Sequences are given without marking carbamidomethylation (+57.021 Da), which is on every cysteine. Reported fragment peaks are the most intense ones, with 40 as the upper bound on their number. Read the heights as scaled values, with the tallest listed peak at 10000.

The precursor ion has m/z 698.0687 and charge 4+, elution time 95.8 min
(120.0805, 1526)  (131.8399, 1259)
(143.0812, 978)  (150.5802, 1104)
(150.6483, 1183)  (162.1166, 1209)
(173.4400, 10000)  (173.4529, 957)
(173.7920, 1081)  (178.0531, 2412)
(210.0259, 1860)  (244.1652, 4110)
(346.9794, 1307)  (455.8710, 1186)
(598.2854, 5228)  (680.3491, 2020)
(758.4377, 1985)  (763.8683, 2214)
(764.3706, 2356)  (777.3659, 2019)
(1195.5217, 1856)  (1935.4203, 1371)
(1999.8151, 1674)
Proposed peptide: AATPFSDSWYHPAYPPSHSGAWNSR [0.60]
Annotated peaks: 120.0805: imm F | 143.0812: b2 | 598.2854: y11++ | 763.8683: y14++ | 764.3706: y14++ iso1 | 777.3659: y7

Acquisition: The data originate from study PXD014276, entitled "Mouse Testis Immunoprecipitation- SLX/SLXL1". Sampled organism(s): Mus musculus. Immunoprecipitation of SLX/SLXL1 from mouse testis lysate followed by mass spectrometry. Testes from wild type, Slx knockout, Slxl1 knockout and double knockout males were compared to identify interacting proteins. Sample details: material: testis lysate; treatment: SLX/SLXL1 antibody immunoprecipitation. The digestion used trypsin. Dissociation method: HCD.